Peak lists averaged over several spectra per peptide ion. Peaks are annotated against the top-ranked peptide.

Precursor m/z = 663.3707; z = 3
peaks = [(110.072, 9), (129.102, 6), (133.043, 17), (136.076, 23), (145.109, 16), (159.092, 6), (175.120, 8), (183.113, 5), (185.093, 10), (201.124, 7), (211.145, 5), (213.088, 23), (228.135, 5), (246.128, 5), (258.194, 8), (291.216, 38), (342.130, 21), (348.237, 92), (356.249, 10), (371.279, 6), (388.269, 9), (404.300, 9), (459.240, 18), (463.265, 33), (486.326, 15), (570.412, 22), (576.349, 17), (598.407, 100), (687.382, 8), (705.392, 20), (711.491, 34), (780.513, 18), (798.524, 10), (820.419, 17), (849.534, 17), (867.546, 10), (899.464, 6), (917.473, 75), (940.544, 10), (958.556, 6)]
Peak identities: y1 +K[iTRAQ4plex] (291.216); y2 +G (348.237); y3 +D (463.265); y4 +L (576.349); y5 +E (705.392); y6 +D (820.419); y7 +P (917.473); y7 2+ (459.240); b1 +[iTRAQ4plex]-I (258.194); b2 +L (371.279); b5 +GGI (598.407); b6 +L (711.491); b7 +S (798.524); b8 +C[Carbamidomethyl] (958.556); y5-H2O (687.382); y7-H2O (899.464); b7-H2O (780.513); b8-H2O (940.544); a5 (570.412); internal-LS-H2O (183.113); internal-PD-CO (185.093); internal-LS (201.124); internal-IP (211.145); internal-PD (213.088); internal-LGG (228.135); internal-PDE (342.130); C(cam) immonium (133.043); cleaved tag (145.109)
Assignment: [iTRAQ4plex]-ILGGILSC[Carbamidomethyl]IPDELDGK[iTRAQ4plex], 0.99
Modifications: an iTRAQ 4-plex tag on the N-terminus, carbamidomethylation on C8 and an iTRAQ 4-plex tag on K16
Molecular formula: C82[13C]6H150N20[15N]2O27S
Bonds covered: 13 of 15
Order taken from the database: G3-I5

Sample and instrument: This one is from Plasmodium falciparum. Peptide fragmentation: HCD.